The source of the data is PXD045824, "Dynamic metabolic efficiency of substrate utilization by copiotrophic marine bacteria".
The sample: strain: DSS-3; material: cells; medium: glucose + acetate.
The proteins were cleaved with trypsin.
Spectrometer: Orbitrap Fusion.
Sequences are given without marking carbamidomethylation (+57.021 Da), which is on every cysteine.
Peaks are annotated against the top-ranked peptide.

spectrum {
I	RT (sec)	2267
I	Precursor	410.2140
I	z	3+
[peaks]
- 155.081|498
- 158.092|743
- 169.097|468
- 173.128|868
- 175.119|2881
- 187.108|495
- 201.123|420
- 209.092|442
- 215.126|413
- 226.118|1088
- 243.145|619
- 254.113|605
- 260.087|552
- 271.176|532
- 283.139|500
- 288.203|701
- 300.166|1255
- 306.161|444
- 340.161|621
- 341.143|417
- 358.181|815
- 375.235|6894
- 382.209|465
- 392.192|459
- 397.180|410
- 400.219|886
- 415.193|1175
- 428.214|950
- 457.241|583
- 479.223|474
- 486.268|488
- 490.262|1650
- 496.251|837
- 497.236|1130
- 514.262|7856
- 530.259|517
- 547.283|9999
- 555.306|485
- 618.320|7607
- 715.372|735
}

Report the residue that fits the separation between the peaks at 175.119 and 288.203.
Between the peaks lies a gap of 113.084, matching leucine or isoleucine (L/I), for which the residue mass is 113.084.

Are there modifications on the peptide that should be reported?
No reportable modification.

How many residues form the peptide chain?
12 residues in total.

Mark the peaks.
175.119 y1 +R | 288.203 y2 +L | 375.235 y3 +S | 490.262 y4 +D | 547.283 y5 +G | 618.320 y6 +A | 715.372 y7 +P | 243.145 b2 +NK | 457.241 b4 +DV | 514.262 b5 +G | 306.161 b6++ +P | 158.092 y1-NH3 | 271.176 y2-NH3 | 530.259 y5-NH3 | 226.118 b2-NH3 | 340.161 b3-H2O | 341.143 b3-NH3 | 496.251 b5-H2O | 497.236 b5-NH3 | 486.268 a5 | 155.081 internal GP | 169.097 internal PA | 173.128 internal SL-CO | 201.123 internal SL | 260.087 internal GDS | 283.139 internal GPAG | 400.219 internal KDVG

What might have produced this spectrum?
- NKDVGPAGDSLR 99%

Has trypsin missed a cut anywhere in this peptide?
Cleavage did not occur after K2; the total is 1.